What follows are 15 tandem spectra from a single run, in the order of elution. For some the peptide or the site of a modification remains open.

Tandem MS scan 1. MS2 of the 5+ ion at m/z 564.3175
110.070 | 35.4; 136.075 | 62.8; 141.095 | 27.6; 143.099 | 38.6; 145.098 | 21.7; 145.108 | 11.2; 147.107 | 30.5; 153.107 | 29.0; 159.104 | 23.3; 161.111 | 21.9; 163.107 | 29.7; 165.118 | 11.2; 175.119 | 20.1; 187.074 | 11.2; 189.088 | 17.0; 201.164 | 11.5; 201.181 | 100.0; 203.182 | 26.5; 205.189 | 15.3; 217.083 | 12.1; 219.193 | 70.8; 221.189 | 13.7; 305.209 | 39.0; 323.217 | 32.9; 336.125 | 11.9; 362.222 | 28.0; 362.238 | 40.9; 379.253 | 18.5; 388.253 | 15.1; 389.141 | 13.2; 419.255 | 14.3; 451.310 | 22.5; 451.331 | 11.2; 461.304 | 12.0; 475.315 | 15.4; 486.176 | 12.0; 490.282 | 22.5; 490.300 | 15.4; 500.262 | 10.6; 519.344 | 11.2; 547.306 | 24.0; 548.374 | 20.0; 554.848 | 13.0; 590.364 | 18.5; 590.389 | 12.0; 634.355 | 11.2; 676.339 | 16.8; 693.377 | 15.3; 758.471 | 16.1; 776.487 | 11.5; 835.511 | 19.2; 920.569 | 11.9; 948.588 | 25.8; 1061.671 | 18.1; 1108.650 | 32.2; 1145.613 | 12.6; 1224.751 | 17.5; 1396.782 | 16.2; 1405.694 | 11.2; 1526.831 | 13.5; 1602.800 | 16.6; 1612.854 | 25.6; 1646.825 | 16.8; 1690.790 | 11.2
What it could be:
1) [+304.2054]-GQGEK[+304.2054]PSEGDYLIMRPK[+304.2054] (prob. 99%)
Peak identities:
m/z 136.075: imm Y
m/z 305.209: cleaved tag
m/z 362.238: b1
m/z 451.310: y1
m/z 486.176: internal PSEGD
m/z 490.300: b2
m/z 547.306: b3
m/z 548.374: y2
m/z 676.339: b4
m/z 835.511: y4
m/z 948.588: y5
m/z 1061.671: y6
m/z 1108.650: b5
m/z 1224.751: y7
m/z 1396.782: y9
m/z 1612.854: y11

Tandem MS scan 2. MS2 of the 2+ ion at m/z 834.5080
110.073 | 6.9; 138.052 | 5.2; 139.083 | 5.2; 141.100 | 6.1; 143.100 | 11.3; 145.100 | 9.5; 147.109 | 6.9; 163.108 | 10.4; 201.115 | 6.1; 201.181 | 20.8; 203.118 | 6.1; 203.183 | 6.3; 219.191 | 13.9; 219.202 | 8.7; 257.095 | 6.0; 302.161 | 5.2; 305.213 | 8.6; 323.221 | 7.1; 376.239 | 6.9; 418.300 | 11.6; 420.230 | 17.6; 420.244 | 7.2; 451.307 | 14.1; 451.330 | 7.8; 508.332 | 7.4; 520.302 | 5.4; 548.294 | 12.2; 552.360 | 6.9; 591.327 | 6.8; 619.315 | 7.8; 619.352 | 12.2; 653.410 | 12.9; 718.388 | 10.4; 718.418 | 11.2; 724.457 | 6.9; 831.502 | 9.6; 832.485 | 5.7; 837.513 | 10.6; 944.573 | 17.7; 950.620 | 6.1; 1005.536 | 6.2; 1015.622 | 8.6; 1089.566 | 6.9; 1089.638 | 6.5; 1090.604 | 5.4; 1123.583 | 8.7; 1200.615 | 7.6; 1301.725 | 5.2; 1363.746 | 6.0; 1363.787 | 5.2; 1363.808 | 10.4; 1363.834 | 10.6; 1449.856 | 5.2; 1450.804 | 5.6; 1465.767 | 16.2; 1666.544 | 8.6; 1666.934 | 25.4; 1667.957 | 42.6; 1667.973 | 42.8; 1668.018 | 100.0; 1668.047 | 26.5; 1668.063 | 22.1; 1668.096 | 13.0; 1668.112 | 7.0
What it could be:
1) [+304.2054]-DQAVLLATTK[+304.2054] (prob. 90%)
Peak identities:
m/z 305.213: cleaved tag
m/z 420.244: b1
m/z 520.302: a2
m/z 548.294: b2
m/z 552.360: y2
m/z 653.410: y3
m/z 718.418: b4
m/z 724.457: y4
m/z 831.502: b5
m/z 944.573: b6
m/z 950.620: y6
m/z 1015.622: b7
m/z 1668.018: prec

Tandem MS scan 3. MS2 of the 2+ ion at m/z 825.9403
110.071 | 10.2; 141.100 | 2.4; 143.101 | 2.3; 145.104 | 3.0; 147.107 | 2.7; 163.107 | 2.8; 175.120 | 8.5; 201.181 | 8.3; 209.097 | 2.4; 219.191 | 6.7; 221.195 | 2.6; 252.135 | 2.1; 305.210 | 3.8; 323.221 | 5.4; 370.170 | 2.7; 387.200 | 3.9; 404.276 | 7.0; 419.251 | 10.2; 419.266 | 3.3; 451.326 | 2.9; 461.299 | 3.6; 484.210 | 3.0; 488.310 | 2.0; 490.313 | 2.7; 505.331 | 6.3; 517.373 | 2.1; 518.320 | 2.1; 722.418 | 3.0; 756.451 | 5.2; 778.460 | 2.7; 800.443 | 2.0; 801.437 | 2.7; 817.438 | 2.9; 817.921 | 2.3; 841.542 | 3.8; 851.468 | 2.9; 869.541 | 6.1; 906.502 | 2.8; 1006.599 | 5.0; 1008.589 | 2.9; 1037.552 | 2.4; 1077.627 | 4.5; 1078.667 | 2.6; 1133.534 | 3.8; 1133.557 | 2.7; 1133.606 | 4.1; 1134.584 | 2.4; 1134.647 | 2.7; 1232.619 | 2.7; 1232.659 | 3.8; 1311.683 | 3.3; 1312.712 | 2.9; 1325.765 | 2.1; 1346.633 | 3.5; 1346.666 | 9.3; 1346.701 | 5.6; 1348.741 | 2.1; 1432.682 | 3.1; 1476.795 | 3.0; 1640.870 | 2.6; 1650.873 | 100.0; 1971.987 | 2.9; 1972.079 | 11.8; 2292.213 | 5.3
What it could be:
1) [+304.2054]-NVGFELSVNPDR (prob. 90%)
Peak identities:
m/z 175.120: y1
m/z 370.170: y3-NH3
m/z 387.200: y3
m/z 419.251: b1
m/z 484.210: y4-NH3
m/z 518.320: b2
m/z 722.418: b4
m/z 817.438: prec-NH3++
m/z 851.468: b5
m/z 1133.557: y10
m/z 1133.606: b8-NH3
m/z 1232.619: y11
m/z 1650.873: prec

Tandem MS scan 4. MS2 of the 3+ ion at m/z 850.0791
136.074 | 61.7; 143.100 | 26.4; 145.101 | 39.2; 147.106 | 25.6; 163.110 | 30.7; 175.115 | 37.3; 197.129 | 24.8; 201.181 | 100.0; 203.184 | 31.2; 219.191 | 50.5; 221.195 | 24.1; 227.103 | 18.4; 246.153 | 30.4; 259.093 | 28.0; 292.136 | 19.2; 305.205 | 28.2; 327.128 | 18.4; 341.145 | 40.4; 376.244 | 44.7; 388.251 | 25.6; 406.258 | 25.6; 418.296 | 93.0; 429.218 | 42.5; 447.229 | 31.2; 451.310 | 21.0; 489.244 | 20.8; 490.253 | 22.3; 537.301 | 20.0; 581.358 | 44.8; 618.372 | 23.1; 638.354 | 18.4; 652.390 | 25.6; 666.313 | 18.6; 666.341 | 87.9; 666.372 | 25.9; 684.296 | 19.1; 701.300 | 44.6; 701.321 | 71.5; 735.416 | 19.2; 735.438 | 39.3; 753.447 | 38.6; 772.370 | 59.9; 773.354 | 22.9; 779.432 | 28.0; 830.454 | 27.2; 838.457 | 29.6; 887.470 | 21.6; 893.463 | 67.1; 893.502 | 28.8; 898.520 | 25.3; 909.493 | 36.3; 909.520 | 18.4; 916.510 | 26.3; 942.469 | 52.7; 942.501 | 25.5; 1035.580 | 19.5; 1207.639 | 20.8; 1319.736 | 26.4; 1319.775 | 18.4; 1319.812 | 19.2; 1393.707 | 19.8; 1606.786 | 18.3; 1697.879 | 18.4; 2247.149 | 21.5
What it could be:
1) [+304.2054]-IYATYFGGDENAGLAPDNEAR (prob. 99%)
Peak identities:
m/z 136.074: imm Y
m/z 246.153: y2
m/z 327.128: internal PDN
m/z 418.296: b1
m/z 489.244: y4
m/z 581.358: b2
m/z 652.390: b3
m/z 684.296: y6-NH3
m/z 701.321: y6
m/z 735.438: b4-H2O
m/z 753.447: b4
m/z 772.370: y7
m/z 916.510: b5
m/z 942.469: y9
m/z 1606.786: b12

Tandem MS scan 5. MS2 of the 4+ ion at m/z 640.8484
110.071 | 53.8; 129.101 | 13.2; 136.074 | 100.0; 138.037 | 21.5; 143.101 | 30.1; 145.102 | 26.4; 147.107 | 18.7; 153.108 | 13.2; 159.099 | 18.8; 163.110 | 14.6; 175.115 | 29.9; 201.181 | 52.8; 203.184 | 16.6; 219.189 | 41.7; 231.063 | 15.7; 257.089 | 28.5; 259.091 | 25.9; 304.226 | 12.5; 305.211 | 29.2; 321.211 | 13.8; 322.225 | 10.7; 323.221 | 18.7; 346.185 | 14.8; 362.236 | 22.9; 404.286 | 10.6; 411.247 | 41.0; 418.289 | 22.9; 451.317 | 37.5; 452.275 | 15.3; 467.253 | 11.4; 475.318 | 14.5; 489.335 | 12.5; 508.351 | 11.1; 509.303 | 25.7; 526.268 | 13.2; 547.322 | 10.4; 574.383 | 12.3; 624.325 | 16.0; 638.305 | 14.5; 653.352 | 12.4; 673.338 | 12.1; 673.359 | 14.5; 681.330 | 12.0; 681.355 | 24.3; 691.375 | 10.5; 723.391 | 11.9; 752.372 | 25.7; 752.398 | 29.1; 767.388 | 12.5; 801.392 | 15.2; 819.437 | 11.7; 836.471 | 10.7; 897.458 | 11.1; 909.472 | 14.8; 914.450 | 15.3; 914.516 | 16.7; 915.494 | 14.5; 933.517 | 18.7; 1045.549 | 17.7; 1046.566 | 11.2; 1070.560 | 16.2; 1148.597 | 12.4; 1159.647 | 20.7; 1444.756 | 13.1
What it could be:
1) [+304.2054]-IEFGGTHLGVQPSPVVAAFSSR (prob. 60%)
Peak identities:
m/z 110.071: imm H
m/z 305.211: cleaved tag
m/z 418.289: b1
m/z 467.253: y9++
m/z 819.437: y8-NH3
m/z 836.471: y8
m/z 915.494: y9-H2O
m/z 933.517: y9
m/z 1046.566: b7
m/z 1159.647: b8

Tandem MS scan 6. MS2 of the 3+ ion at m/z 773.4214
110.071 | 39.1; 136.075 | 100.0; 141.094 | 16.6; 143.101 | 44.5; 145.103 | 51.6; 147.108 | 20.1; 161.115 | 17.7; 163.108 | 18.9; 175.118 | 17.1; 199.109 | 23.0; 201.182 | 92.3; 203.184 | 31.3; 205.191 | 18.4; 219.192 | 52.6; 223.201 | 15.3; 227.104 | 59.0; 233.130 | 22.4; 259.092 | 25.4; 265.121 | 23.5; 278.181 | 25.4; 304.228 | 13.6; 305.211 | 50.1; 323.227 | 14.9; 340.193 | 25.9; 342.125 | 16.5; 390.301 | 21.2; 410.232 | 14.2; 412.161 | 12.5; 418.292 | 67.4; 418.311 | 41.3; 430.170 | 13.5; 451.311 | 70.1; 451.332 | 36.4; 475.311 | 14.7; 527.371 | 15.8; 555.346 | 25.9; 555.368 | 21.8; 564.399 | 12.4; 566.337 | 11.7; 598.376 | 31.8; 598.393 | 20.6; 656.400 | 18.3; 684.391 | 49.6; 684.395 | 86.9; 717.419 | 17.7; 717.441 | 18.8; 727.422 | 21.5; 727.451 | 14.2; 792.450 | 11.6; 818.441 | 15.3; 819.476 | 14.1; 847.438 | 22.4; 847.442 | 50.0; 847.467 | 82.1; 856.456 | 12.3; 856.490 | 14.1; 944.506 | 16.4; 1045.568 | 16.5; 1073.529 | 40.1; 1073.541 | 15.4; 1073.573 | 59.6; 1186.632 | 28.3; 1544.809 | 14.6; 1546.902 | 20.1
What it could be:
1) [+304.2054]-IHEYPELLYEEFK[+304.2054] (prob. 99%)
Peak identities:
m/z 110.071: imm H
m/z 136.075: imm Y
m/z 278.181: b2++
m/z 305.211: cleaved tag
m/z 390.301: a1
m/z 412.161: internal HEY-H2O
m/z 418.292: b1
m/z 430.170: internal HEY
m/z 451.311: y1
m/z 527.371: a2
m/z 555.346: b2
m/z 598.393: y2
m/z 656.400: a3
m/z 684.395: b3
m/z 727.422: y3
m/z 847.467: b4
m/z 856.456: y4
m/z 944.506: b5
m/z 1073.541: b6
m/z 1186.632: b7

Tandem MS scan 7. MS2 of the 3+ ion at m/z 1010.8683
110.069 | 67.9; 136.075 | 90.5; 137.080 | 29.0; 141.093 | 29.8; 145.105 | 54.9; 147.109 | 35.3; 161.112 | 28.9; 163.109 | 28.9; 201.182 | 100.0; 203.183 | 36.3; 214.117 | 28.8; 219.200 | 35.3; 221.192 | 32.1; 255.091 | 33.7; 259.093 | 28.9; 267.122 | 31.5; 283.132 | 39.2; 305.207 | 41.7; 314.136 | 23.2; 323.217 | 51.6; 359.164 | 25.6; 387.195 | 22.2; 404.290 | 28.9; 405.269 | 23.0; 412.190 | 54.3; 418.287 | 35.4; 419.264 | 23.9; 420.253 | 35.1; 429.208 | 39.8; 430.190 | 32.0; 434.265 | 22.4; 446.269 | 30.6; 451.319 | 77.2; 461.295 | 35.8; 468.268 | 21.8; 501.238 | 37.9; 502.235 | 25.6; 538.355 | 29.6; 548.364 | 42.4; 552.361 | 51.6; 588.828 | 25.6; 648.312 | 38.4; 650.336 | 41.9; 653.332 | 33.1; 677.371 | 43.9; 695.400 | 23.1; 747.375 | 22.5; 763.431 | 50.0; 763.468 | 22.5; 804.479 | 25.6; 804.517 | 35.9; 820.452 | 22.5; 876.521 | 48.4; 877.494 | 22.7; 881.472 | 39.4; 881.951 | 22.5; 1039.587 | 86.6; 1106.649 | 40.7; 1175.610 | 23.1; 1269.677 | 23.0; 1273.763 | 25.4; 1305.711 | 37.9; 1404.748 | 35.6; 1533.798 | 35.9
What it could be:
1) [+304.2054]-DMVLLYHEVEVEYPESQITK[+304.2054] (prob. 99%)
Peak identities:
m/z 110.069: imm H
m/z 136.075: imm Y
m/z 314.136: internal PES
m/z 451.319: y1
m/z 552.361: y2
m/z 588.828: b7++
m/z 650.336: b3
m/z 653.332: b8++
m/z 763.431: b4
m/z 876.521: b5
m/z 881.472: b12++
m/z 1039.587: b6
m/z 1106.649: y7
m/z 1269.677: y8
m/z 1404.748: b9
m/z 1533.798: b10

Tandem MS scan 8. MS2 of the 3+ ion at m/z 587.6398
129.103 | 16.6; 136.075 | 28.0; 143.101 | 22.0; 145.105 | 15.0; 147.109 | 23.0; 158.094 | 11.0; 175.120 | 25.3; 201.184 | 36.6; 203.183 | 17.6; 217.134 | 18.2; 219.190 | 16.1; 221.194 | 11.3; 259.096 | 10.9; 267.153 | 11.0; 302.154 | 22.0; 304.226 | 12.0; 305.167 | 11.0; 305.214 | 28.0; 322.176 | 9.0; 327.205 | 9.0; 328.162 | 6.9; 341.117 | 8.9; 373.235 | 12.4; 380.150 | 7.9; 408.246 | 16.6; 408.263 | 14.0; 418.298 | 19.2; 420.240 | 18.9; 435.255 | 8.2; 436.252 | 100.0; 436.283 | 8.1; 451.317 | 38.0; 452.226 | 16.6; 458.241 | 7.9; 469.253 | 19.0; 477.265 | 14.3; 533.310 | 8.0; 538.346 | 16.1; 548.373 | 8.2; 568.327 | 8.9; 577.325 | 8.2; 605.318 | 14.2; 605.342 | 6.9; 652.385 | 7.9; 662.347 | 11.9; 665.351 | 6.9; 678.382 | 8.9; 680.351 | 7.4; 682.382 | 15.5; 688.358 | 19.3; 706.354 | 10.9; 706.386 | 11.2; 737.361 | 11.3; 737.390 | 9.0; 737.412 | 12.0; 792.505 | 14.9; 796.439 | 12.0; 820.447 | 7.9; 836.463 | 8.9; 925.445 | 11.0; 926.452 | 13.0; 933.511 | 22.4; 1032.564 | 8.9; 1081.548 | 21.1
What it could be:
1) [+304.2054]-MPFGVENNVFFR (prob. 99%)
Peak identities:
m/z 158.094: y1-NH3
m/z 175.120: y1
m/z 305.167: y2-NH3
m/z 305.214: cleaved tag
m/z 328.162: internal NNV
m/z 408.263: a1
m/z 436.252: b1
m/z 452.226: y3-NH3
m/z 469.253: y3
m/z 533.310: b2
m/z 568.327: y4
m/z 652.385: a3
m/z 665.351: y5-NH3
m/z 737.390: b4
m/z 836.463: b5
m/z 925.445: y7
m/z 926.452: y7 isotope
m/z 1081.548: y9

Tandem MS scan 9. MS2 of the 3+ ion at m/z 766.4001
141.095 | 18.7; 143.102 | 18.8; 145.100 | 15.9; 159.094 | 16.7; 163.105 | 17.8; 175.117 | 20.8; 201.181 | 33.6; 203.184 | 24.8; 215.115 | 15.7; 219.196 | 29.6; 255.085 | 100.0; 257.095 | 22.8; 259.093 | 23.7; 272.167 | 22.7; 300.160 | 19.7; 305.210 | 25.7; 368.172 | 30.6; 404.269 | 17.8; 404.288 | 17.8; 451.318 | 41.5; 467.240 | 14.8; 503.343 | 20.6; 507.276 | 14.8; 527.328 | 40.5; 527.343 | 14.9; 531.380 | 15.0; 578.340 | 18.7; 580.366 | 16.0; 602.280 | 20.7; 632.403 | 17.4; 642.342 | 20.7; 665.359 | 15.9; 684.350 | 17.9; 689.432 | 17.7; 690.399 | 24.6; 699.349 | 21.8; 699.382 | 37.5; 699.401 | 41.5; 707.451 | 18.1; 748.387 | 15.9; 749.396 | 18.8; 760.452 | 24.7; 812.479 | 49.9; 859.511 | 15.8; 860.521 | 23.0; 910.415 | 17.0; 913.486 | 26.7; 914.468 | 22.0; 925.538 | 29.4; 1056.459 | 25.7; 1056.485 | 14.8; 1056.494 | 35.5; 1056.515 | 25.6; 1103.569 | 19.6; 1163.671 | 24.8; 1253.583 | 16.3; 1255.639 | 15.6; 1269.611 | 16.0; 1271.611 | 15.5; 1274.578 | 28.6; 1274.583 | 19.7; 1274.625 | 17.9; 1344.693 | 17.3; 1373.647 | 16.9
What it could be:
1) [+304.2054]-SYENEEFAVLLGNGVVPR (prob. 90%)
Peak identities:
m/z 175.117: y1
m/z 272.167: y2
m/z 305.210: cleaved tag
m/z 527.328: y5
m/z 684.350: b3
m/z 910.415: b5-NH3
m/z 1056.485: b6
m/z 1274.583: b8
m/z 1373.647: b9

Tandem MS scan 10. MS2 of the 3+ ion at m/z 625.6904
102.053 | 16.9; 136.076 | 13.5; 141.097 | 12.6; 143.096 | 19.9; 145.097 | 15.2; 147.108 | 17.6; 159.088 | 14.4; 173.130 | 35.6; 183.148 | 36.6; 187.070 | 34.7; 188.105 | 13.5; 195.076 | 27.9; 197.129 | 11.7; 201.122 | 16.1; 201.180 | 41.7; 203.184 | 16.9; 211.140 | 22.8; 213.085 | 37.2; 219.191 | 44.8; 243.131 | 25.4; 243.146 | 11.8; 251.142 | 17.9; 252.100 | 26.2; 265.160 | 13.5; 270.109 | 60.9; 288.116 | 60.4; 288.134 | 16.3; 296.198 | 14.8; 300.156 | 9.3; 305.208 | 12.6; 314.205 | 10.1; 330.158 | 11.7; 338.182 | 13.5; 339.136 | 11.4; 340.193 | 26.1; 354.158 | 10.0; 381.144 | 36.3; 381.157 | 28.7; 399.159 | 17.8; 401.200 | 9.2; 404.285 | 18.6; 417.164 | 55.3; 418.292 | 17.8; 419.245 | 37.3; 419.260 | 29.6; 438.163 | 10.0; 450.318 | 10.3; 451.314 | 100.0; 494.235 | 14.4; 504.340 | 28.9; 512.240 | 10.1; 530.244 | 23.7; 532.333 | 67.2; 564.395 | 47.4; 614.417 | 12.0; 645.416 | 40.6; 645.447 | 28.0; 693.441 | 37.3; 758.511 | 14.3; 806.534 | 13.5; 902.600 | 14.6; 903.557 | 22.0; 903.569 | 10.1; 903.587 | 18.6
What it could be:
1) [+42.0106]-STGELLSIEPLELK[+304.2054] (prob. 99%)
Peak identities:
m/z 102.053: a1
m/z 213.085: b2-H2O
m/z 270.109: b3-H2O
m/z 288.116: b3
m/z 296.198: internal LLS-H2O
m/z 300.156: internal GEL
m/z 314.205: internal LLS
m/z 399.159: b4-H2O
m/z 401.200: internal TGEL
m/z 417.164: b4
m/z 451.314: y1
m/z 512.240: b5-H2O
m/z 530.244: b5
m/z 564.395: y2
m/z 693.441: y3
m/z 806.534: y4
m/z 903.587: y5

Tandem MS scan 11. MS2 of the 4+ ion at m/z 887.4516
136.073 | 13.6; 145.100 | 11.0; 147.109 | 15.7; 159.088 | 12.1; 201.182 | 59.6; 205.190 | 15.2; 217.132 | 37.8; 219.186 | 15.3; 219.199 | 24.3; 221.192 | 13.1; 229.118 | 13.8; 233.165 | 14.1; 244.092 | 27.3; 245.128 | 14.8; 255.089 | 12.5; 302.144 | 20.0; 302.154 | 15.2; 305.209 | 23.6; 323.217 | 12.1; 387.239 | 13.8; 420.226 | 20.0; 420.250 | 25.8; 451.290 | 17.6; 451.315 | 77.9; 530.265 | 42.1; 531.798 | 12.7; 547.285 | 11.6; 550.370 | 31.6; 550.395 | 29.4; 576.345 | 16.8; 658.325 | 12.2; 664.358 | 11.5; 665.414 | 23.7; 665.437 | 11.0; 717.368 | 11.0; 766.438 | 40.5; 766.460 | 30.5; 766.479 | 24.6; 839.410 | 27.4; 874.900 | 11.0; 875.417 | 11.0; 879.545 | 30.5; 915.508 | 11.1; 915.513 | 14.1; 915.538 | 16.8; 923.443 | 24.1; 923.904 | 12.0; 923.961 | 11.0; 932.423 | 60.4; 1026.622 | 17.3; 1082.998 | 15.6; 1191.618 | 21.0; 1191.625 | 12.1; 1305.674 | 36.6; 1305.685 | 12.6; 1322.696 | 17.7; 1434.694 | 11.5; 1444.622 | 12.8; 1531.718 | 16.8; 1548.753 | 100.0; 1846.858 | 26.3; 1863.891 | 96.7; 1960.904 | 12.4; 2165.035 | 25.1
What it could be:
1) [+304.2054]-DRPLEFENQDEADPFGLDQFLTDVK[+304.2054] (prob. 99%)
Peak identities:
m/z 217.132: internal PF-CO
m/z 229.118: internal LD
m/z 244.092: internal EN
m/z 245.128: internal PF
m/z 451.315: y1
m/z 530.265: internal PFGLD
m/z 531.798: b6++
m/z 550.395: y2
m/z 576.345: b2
m/z 665.414: y3
m/z 717.368: b9++
m/z 766.460: y4
m/z 839.410: b11++
m/z 879.545: y5
m/z 915.513: b5
m/z 923.443: b13-H2O++
m/z 932.423: b13++
m/z 1026.622: y6
m/z 1082.998: b16++
m/z 1191.625: b7
m/z 1305.674: b8
m/z 1531.718: b10-NH3
m/z 1548.753: b10
m/z 1846.858: b13-NH3
m/z 1863.891: b13
m/z 1960.904: b14
m/z 2165.035: b16

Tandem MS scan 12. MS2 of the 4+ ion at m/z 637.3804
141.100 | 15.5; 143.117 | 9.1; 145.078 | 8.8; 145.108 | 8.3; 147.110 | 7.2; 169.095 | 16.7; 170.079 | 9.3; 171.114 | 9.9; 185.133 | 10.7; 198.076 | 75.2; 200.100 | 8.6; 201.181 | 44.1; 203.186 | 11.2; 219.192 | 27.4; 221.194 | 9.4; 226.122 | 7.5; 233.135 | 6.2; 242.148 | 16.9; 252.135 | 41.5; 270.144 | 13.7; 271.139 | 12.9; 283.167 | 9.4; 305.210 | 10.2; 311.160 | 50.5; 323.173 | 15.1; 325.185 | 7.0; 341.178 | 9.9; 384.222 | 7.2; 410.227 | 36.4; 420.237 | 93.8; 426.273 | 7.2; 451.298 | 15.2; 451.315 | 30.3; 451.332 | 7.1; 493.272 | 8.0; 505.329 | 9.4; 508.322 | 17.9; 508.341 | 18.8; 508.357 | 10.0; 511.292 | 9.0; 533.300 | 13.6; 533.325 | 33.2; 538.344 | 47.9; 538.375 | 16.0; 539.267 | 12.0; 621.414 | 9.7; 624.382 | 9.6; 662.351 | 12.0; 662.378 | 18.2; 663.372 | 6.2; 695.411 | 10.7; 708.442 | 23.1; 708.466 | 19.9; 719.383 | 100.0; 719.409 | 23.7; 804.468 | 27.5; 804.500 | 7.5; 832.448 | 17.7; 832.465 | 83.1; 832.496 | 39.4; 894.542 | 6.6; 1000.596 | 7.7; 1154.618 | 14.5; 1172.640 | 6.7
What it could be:
1) [+304.2054]-DIEGLPATALGLAAQIAVSK[+304.2054] (prob. 90%)
Peak identities:
m/z 242.148: internal ALG
m/z 252.135: internal PAT-H2O
m/z 270.144: internal PAT
m/z 271.139: internal AAQ
m/z 305.210: cleaved tag
m/z 341.178: internal PATA
m/z 384.222: internal LAAQ
m/z 420.237: b1
m/z 451.315: y1
m/z 505.329: a2
m/z 533.325: b2
m/z 538.344: y2
m/z 719.383: b4
m/z 804.468: a5
m/z 804.500: y5-NH3
m/z 832.465: b5
m/z 1154.618: b9-H2O
m/z 1172.640: b9

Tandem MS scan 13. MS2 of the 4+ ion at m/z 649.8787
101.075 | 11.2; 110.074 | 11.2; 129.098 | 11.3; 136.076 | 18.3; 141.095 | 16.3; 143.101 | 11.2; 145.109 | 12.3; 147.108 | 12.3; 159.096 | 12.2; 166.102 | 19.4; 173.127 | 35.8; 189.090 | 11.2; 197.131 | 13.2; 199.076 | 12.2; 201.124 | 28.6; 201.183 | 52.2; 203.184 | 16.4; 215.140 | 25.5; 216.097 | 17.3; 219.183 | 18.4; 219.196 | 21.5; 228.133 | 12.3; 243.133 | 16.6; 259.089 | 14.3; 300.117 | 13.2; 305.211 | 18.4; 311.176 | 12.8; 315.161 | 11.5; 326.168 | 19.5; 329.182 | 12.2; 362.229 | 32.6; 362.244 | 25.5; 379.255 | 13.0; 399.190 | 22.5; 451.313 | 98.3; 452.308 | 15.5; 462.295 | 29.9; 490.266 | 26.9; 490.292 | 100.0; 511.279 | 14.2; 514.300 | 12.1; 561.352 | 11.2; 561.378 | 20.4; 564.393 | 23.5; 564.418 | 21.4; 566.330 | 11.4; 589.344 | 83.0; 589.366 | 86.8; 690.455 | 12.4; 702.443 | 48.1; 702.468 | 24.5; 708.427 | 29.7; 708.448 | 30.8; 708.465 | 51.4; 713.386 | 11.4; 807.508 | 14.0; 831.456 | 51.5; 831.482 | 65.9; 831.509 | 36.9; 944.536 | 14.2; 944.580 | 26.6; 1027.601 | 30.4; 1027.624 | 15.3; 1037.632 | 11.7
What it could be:
1) [+304.2054]-GQVLEITVQSLSETVGSLK[+304.2054] (prob. 99%)
Peak identities:
m/z 305.211: cleaved tag
m/z 329.182: internal TVQ
m/z 362.229: b1
m/z 451.313: y1
m/z 462.295: a2
m/z 490.292: b2
m/z 564.393: y2
m/z 589.366: b3
m/z 690.455: y4-H2O
m/z 702.443: b4
m/z 708.448: y4
m/z 807.508: y5
m/z 831.482: b5
m/z 944.580: b6
m/z 1027.601: b7-H2O
m/z 1037.632: y7

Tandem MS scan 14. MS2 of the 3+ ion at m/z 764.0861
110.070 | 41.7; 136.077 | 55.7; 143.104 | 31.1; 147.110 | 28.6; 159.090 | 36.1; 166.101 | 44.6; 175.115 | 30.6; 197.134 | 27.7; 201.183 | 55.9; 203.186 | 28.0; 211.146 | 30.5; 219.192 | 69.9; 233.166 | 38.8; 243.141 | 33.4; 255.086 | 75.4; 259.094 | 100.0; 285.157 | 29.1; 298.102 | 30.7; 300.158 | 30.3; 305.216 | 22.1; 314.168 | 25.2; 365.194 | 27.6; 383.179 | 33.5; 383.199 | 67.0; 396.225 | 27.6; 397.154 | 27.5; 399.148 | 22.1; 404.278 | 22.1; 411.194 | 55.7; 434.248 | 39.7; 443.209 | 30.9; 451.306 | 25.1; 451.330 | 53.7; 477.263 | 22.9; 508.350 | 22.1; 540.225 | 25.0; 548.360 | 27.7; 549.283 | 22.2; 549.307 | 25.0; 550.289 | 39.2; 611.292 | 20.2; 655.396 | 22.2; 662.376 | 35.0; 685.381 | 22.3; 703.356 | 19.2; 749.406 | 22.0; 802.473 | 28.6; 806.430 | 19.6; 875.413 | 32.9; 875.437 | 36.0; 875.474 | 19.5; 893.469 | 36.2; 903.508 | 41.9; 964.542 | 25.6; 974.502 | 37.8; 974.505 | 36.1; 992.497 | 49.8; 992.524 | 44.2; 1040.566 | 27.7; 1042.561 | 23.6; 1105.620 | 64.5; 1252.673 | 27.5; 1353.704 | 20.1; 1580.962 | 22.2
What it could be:
1) [+304.2054]-EDLSGSVLFIGQVLNPLAN (prob. 99%)
Peak identities:
m/z 300.158: y3-NH3
m/z 305.216: cleaved tag
m/z 396.225: y4-H2O
m/z 434.248: b1
m/z 549.283: b2
m/z 662.376: b3
m/z 749.406: b4
m/z 806.430: b5
m/z 875.437: b6-H2O
m/z 893.469: b6
m/z 974.505: b7-H2O
m/z 992.524: b7
m/z 1105.620: b8
m/z 1252.673: b9

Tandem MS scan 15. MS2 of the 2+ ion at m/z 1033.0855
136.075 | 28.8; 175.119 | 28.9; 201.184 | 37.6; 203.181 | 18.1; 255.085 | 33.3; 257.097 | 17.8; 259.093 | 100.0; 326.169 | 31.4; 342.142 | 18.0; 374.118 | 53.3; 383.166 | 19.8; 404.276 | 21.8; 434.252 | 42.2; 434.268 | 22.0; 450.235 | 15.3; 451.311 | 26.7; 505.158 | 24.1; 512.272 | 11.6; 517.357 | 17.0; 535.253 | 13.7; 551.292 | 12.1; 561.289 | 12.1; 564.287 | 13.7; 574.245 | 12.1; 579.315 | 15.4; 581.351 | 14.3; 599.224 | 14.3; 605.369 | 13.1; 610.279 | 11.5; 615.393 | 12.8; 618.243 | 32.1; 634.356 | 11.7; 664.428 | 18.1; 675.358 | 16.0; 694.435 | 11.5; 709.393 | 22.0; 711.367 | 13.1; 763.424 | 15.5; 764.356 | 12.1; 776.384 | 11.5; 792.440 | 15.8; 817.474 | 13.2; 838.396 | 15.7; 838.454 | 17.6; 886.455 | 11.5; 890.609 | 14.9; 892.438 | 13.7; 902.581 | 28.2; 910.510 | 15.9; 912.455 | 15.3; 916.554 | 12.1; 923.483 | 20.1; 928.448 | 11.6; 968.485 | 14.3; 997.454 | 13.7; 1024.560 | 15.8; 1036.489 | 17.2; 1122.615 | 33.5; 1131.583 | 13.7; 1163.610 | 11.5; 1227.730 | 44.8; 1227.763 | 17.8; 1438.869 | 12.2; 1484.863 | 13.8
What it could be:
1) [+304.2054]-EFQEPLDLALLFIGR (prob. 99%)
Peak identities:
m/z 175.119: y1
m/z 434.252: b1
m/z 605.369: y5
m/z 709.393: b3
m/z 902.581: y8
m/z 1024.560: prec-NH3++
m/z 1163.610: b7
m/z 1227.730: y11
m/z 1484.863: y13

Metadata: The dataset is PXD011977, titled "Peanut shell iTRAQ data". Organism(s): Arachis hypogaea. Experimental condition: run type: fraction series; material: shell; extract: high-pH reversed-phase peptide fraction; itraq channels: mixed treatment conditions. Cleavage enzyme: trypsin. MS/MS acquired on TripleTOF 5600.